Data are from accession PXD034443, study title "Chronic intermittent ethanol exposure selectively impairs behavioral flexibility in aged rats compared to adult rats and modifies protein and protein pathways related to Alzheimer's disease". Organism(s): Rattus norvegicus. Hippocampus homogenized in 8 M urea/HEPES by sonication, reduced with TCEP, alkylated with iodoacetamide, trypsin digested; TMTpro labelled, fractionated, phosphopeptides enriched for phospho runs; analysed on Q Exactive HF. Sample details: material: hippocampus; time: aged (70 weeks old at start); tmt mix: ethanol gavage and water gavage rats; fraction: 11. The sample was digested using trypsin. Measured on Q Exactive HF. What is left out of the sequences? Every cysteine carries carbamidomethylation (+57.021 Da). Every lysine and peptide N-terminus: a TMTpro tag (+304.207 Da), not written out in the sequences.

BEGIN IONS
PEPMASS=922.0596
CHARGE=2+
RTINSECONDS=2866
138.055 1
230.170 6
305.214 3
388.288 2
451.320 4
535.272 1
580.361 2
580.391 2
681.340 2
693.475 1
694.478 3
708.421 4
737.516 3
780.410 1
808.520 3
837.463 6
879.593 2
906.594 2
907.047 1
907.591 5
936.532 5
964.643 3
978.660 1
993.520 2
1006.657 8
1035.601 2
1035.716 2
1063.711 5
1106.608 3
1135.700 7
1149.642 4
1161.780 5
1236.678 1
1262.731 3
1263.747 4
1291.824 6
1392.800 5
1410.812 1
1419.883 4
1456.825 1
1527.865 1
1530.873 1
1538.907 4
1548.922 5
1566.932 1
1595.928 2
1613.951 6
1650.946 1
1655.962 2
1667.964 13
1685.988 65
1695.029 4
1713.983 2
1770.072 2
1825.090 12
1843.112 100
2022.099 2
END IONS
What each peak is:
whole tag	305.214
y1	451.320
y2	580.361
b1	737.516
y5	993.520
y6	1106.608
b5	1263.747
b6	1392.800
prec	1843.112
Ranked matches:
* KIYLDEK + a sodium ion in place of a proton (+21.982 Da) (site open) - 0.40
Neutral mass: 1842.105 Da